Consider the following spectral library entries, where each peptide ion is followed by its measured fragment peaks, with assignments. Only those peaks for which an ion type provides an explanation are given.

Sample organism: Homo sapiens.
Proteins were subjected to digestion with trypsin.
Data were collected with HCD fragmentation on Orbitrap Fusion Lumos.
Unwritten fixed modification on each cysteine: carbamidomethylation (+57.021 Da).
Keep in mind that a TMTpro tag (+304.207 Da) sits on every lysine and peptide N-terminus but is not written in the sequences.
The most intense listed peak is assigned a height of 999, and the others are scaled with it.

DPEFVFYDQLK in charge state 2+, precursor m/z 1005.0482
305.2138 96 whole tag
374.1707 74 int(PEF)
420.2410 999 b1
451.3197 336 y1
473.2389 45 int(PEFV)
564.4036 148 y2
620.3077 47 int(PEFVF)
646.3365 172 b3
674.4512 34 y3-H2O
675.4359 104 y3-NH3
692.4625 242 y3
765.4099 80 a4
793.4053 247 b4
807.4902 156 y4
864.4788 37 a5
892.4731 344 b5
970.5530 197 y5
1011.5493 42 a6
1039.5428 159 b6
1117.6216 254 y6
1202.6046 57 b7
1216.6897 85 y7
1317.6322 145 b8
1363.7604 74 y8
1445.6947 84 b9
1558.7759 54 b10
1589.8560 315 y10
Estimated probability: 99%

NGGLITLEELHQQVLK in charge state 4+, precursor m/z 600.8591
110.0714 105 imm H
187.1440 173 int(IT-CO)
215.1389 76 int(IT)
266.1247 46 int(HQ)
419.2572 50 b1
451.3201 385 y1
476.2787 58 b2
528.8280 125 y6++
533.3004 496 b3
564.4042 357 y2
585.3699 54 y7++
618.3893 203 a4
629.3575 60 b4-NH3
646.3843 999 b4
649.8909 40 y8++
663.4723 132 y3
705.4062 42 y9-H2O++
705.9061 49 y9-NH3++
714.4123 117 y9++
759.4680 168 b5
770.9542 85 y10++
774.5054 51 y4-NH3
791.5305 120 y4
821.4775 132 y11++
821.9796 151 y11++ 13C
842.5045 82 b6-H2O
860.5153 59 b6
902.5630 56 y5-NH3
919.5887 99 y5
1056.6478 48 y6
Estimated probability: 99%